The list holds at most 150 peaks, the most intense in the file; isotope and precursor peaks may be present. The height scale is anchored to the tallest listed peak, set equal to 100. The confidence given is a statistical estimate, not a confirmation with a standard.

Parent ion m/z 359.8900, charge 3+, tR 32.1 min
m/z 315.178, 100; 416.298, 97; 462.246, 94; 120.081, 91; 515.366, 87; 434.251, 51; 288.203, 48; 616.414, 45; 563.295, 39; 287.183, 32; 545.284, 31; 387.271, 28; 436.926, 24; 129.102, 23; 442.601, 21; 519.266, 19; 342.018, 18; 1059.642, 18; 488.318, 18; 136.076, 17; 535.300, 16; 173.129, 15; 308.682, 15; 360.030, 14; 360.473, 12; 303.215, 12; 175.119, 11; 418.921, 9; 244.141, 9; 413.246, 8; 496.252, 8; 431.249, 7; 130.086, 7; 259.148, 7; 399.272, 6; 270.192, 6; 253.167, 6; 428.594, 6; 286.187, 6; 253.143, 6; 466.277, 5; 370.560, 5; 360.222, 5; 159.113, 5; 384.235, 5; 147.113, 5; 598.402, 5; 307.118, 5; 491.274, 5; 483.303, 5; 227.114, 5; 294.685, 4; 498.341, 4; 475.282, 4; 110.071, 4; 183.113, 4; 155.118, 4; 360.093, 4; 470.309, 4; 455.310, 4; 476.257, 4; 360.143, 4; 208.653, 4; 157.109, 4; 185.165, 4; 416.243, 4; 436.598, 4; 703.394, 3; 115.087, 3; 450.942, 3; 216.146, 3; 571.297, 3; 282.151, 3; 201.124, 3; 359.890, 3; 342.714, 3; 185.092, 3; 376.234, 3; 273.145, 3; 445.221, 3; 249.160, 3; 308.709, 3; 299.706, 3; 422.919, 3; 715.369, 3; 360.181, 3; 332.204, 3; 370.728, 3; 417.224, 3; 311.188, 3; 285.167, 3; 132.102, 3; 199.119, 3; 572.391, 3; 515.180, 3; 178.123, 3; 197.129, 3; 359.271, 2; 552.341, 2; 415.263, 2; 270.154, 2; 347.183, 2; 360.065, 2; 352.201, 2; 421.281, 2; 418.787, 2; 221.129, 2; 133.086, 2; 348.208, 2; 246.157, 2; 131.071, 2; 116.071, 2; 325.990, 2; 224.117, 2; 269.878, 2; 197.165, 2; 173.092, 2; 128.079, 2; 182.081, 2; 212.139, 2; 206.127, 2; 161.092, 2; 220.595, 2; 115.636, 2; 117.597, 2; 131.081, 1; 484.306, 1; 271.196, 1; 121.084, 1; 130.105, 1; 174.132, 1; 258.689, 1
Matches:
  RSAFTVIRK (prob. 99%)
PTMs: none
Precursor error: +2.5 ppm
Matched intensity: 61%
Ion assignments: 120.081 imm(F); 121.084 imm(F) isotope; 129.102 y(1)-18; 130.086 y(1)-17; 130.105 y(1)-18 isotope; 147.113 y(1); 173.129 TV-28 internal; 174.132 TV-28 internal isotope; 183.113 TV-18 internal; 201.124 TV internal; 208.653 y(3)^2; 216.146 a(2); 227.114 b(2)-17; 244.141 b(2); 270.192 IR internal; 271.196 IR internal isotope; 273.145 b(5)-18^2; 282.151 b(5)^2; 286.187 y(2)-17; 287.183 a(3); 299.706 y(5)-18^2; 303.215 y(2); 308.709 y(5)^2; 315.178 b(3); 359.890 prec^3; 399.272 y(3)-17; 416.298 y(3); 434.251 a(4); 445.221 b(4)-17; 462.246 b(4); 466.277 b(8)^2; 470.309 TVIR internal; 498.341 y(4)-17; 515.366 y(4); 535.300 a(5); 545.284 b(5)-18; 563.295 b(5); 598.402 y(5)-18; 616.414 y(5)

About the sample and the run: The sample comes from Homo sapiens. The sample: material: primary tumor tissue (colon); clinical group: colorectal adenocarcinoma; extract: HLA class I peptides (W6/32 immunoprecipitation). The samples were not digested with a protease. Instrument: Orbitrap Ascend.